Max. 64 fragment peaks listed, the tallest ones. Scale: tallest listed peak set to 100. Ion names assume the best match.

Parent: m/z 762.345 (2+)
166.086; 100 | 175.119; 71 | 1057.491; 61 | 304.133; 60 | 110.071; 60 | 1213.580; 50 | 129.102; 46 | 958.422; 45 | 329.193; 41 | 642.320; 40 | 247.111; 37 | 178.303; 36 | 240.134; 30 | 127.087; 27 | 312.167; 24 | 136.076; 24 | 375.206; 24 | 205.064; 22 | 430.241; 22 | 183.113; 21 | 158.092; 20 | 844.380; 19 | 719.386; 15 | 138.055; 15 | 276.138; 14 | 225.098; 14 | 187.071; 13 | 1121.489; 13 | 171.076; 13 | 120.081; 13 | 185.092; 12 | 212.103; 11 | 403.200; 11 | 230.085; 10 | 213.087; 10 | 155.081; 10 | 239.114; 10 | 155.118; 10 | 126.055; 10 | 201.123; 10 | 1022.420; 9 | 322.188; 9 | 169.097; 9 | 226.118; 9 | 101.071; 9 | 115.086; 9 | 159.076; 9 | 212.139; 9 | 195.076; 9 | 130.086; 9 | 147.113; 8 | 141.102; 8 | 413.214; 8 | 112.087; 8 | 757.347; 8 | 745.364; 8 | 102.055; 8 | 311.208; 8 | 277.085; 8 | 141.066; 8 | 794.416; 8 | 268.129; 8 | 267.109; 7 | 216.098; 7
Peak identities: 102.055: E immonium, 112.087: R-NH3 immonium, 158.092: y1-NH3, 175.119: y1, 183.113: b2-CH4SO, 240.134: b3-CH4SO, 247.111: b2, 276.138: a3, 304.133: b3, 312.167: y3-NH3, 329.193: y3, 375.206: a4, 403.200: b4, 413.214: y4-NH3, 430.241: y4, 642.320: y6-CH4SO, 757.347: y7-CH4SO, 844.380: y8-CH4SO, 958.422: y9-CH4SO, 1022.420: y9, 1057.491: y10-CH4SO, 1121.489: y10, 1213.580: y12-CH4SO
Best candidate: VM[Oxidation]GVVNSDM[Oxidation]ETPGR
Confidence in the match: 99%
Molecular formula: C60H102N18O24S2
Calculated monoisotopic mass: 1522.6756 Da
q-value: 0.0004
Protein's organism: Scylla paramamosain
Neutral mass: 1522.675 Da
Residues whose order the peaks leave open: V1-M2, N6-E10, P12-G13

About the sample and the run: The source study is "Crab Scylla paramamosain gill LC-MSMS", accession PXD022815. The sample material stems from Scylla paramamosain. Enzymatic digestion was performed using trypsin. These are HCD spectra acquired on Orbitrap Fusion Lumos.